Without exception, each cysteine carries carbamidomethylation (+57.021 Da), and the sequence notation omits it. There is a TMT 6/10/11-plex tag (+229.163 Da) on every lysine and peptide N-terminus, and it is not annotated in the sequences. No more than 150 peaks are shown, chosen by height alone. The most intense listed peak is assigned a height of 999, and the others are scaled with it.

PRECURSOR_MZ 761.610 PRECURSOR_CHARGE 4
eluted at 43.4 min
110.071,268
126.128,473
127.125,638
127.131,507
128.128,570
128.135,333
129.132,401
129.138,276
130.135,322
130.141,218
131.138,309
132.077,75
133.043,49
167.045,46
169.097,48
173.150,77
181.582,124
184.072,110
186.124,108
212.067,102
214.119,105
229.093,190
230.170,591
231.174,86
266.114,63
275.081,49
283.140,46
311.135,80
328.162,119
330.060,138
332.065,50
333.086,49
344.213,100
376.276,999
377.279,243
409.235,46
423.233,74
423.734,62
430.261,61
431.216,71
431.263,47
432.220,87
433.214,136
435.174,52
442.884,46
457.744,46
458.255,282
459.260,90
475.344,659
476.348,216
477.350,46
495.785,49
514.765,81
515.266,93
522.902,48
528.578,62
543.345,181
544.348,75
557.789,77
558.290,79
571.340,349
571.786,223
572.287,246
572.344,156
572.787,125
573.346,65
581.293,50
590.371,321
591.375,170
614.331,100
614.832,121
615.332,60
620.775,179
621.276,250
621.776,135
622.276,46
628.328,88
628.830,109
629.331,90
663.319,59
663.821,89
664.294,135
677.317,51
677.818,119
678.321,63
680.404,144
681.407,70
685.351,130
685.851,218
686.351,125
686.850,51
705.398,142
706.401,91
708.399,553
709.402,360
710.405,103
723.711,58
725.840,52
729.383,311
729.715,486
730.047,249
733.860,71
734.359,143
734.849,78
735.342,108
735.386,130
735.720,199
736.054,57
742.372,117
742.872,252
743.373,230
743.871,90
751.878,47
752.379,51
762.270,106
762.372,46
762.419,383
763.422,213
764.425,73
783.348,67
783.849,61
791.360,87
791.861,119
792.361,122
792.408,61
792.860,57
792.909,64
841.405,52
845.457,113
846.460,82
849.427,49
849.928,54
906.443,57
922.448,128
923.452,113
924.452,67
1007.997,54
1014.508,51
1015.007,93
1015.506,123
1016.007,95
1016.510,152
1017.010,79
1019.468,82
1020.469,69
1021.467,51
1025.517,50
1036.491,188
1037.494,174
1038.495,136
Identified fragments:
110.071	imm H
126.128	reporter ion
127.125	reporter ion
127.131	reporter ion
128.128	reporter ion
128.135	reporter ion
129.132	reporter ion
129.138	reporter ion
130.135	reporter ion
130.141	reporter ion
131.138	reporter ion
133.043	imm C(cam)
186.124	internal-NV-CO
214.119	internal-NV
229.093	internal-NN
230.170	tag ion
231.174	tag ion iso1
275.081	internal-NC
328.162	internal-NNV
333.086	internal-CGD
344.213	b1
376.276	y1
377.279	y1 iso1
423.233	b5^2
423.734	b5^2 iso1
430.261	a2
457.744	b6-H3PO4^2
458.255	b2
459.260	b2 iso1
475.344	y2
476.348	y2 iso1
477.350	y2 iso2
514.765	b7-H3PO4^2
515.266	b7-H3PO4^2 iso1
543.345	a3
544.348	a3 iso1
571.340	b3
571.786	b8-H3PO4^2
572.287	b8-H3PO4^2 iso1
572.344	b3 iso1
572.787	b8-H3PO4^2 iso2
573.346	b3 iso2
590.371	y3
591.375	y3 iso1
620.775	b8^2
621.276	b8^2 iso1
621.776	b8^2 iso2
622.276	b8^2 iso3
628.328	b9-H3PO4^2
628.830	b9-H3PO4^2 iso1
629.331	b9-H3PO4^2 iso2
677.317	b9^2
680.404	a4
681.407	a4 iso1
685.351	b10-H3PO4^2
685.851	b10-H3PO4^2 iso1
686.351	b10-H3PO4^2 iso2
686.850	b10-H3PO4^2 iso3
705.398	y4
706.401	y4 iso1
708.399	b4
709.402	b4 iso1
710.405	b4 iso2
742.372	b11-H3PO4^2
791.360	b11^2
791.861	b11^2 iso1
792.361	b11^2 iso2
792.860	b11^2 iso3
845.457	b5
846.460	b5 iso1
922.448	y6
923.452	y6 iso1
924.452	y6 iso2
1019.468	y7-NH3
1020.469	y7-NH3 iso1
1021.467	y7-NH3 iso2
1036.491	y7
1037.494	y7 iso1
1038.495	y7 iso2
Match: NNIHHS(ph)NNINNVNNVNCGDDVK, probability 99%
Modified residues: phosphorylation on S6; Matched intensity: 68%; Backbone bonds with an ion: 14 of 21; Source protein: Coatomer alpha subunit, putative (PF3D7_0606700, C6KSR5); Measured neutral mass: 3042.411 Da

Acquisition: Source organism: Plasmodium falciparum 3D7. Conditions of this sample: strain: 3D7 DiCre PP7-HA:loxP; material: schizonts (saponin-lysed parasite pellet); medium: RPMI 1640 with Albumax II in human erythrocytes; extract: SMOAC phosphopeptide enrichment, basic reversed-phase fractionation; tmt channels: vehicle (DMSO) vs rapamycin-induced PP7 disruption, 5 each; fraction: fraction 4. Proteins were cut into peptides with trypsin. The spectra come from Orbitrap Eclipse, and fragmentation was by HCD.